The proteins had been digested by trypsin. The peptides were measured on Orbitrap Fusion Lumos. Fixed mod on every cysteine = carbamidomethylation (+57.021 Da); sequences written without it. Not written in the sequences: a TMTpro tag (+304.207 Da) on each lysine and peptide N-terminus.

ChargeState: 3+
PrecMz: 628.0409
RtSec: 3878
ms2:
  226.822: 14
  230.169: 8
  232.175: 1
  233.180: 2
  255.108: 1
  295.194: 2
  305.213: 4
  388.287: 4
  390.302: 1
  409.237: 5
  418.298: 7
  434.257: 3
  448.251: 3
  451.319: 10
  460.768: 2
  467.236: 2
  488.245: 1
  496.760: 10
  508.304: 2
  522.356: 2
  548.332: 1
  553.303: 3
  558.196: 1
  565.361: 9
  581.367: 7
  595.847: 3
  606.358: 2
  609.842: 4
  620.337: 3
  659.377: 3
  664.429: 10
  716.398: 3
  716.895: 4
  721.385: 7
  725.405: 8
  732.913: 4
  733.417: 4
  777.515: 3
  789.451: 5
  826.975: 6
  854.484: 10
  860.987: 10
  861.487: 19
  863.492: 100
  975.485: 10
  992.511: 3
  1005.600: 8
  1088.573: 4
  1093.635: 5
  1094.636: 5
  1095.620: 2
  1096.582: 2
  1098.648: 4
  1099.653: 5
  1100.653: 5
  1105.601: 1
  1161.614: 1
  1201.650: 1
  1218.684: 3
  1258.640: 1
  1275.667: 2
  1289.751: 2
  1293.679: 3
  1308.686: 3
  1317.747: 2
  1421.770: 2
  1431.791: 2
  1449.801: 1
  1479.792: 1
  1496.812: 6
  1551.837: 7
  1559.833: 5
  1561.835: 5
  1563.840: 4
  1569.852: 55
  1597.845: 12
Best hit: LGMDRDIIVNK (99%)
Calculated mass: 1881.1003 Da | Precursor error: +0.3 ppm | Cleavages seen: 8 of 10 | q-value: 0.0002 | Residues the ladder does not order: G2-M3, R5-D6
Annotation: b6-NH3 (975.485), b6++ (496.760), y3 (664.429), y1 (451.319), y2 (565.361), y7++ (581.367), b4 (721.385), b1 (418.298), cleaved tag (305.213), y10++ isotope (733.417), b10++ isotope (716.895), b8++ (609.842), b7-NH3 (1088.573), y10++ (732.913), y4 (777.515), b9++ (659.377), b7++ (553.303), b8 (1218.684), b6 (992.511), b10++ (716.398), b10 (1431.791), b9 (1317.747), a9 (1289.751), b3 (606.358), a1 (390.302), b8-NH3 (1201.650), b6-NH3++ (488.245), b7 (1105.601), y2-NH3 (548.332)